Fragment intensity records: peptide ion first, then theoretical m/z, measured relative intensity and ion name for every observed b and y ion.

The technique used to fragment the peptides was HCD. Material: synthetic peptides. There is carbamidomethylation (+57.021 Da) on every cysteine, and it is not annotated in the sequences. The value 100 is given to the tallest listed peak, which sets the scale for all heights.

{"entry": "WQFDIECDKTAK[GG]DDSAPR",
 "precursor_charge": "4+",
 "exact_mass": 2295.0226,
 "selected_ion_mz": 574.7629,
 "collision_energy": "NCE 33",
 "ions": {"660.295": [100, "y6"], "430.241": [82, "y4"], "739.339": [77, "y12++"], "803.860": [65, "y13++"], "545.268": [59, "y5"], "272.172": [35, "y2"], "315.145": [34, "b2"], "917.915": [34, "y15++"], "343.209": [29, "y3"], "659.323": [28, "y11++"], "1074.517": [28, "y9"], "175.119": [21, "y1"], "601.810": [21, "y10++"], "860.402": [21, "y14++"], "902.433": [19, "y7"], "973.470": [18, "y8"], "451.720": [13, "y7++"], "577.241": [13, "b4"], "690.325": [6, "b5"], "1202.612": [6, "y10"], "1317.639": [6, "y11"]}}

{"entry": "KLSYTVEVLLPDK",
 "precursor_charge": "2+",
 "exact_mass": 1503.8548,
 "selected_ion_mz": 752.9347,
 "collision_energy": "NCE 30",
 "ions": {"359.193": [100, "y3"], "1263.683": [38, "y11"], "1146.677": [27, "b10"], "1033.593": [21, "b9"], "472.277": [18, "y4"], "1013.588": [13, "y9"], "1376.767": [13, "y12"], "242.186": [12, "b2"], "920.509": [12, "b8"], "147.113": [11, "y1"], "262.140": [8, "y2"], "813.472": [8, "y7"], "912.540": [8, "y8"], "1176.651": [8, "y10"], "821.440": [7, "b7"], "585.361": [6, "y5"], "684.429": [6, "y6"], "329.218": [4, "b3"], "692.398": [4, "b6"], "492.282": [3, "b4"], "593.329": [3, "b5"]}}

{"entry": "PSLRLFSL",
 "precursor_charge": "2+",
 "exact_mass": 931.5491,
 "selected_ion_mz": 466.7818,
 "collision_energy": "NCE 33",
 "ions": {"835.504": [100, "y7"], "748.472": [28, "y6"], "132.102": [18, "y1"], "219.134": [18, "y2"], "714.430": [17, "b6"], "635.388": [12, "y5"], "801.462": [11, "b7"], "454.277": [10, "b4"], "185.092": [9, "b2"], "567.361": [8, "b5"], "357.719": [6, "b6++"], "401.235": [6, "b7++"], "284.184": [3, "b5++"], "227.642": [2, "b4++"], "366.202": [1, "y3"]}}